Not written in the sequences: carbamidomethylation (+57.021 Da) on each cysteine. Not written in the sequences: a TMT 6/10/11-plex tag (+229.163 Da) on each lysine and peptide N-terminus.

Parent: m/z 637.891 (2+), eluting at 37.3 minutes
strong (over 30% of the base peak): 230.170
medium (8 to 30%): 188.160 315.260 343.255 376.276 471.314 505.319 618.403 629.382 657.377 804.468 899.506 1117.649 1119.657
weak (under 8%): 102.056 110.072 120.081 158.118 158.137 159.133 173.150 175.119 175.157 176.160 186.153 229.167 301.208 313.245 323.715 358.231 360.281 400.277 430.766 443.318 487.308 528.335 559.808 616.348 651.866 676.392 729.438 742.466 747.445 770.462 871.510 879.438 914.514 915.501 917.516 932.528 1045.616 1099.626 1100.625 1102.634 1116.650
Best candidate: unidentified
Measured neutral mass: 1273.767 Da

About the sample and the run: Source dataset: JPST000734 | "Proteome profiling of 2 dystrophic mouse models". Sample species: Mus musculus. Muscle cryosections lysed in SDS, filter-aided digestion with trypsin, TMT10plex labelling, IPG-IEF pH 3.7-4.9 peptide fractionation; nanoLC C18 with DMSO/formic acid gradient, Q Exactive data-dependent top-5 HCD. Sample details: strain: C57BL/6 background; material: tibialis anterior muscle; health: mixed: healthy and Duchenne muscular dystrophy models; time: 16 weeks of age; multiplexed genotypes: wild type, mdx, mdx52 (3 mice each); fraction: IEF fraction 57. Peptides were produced with trypsin as the protease. Instrument and fragmentation method: Q Exactive, HCD.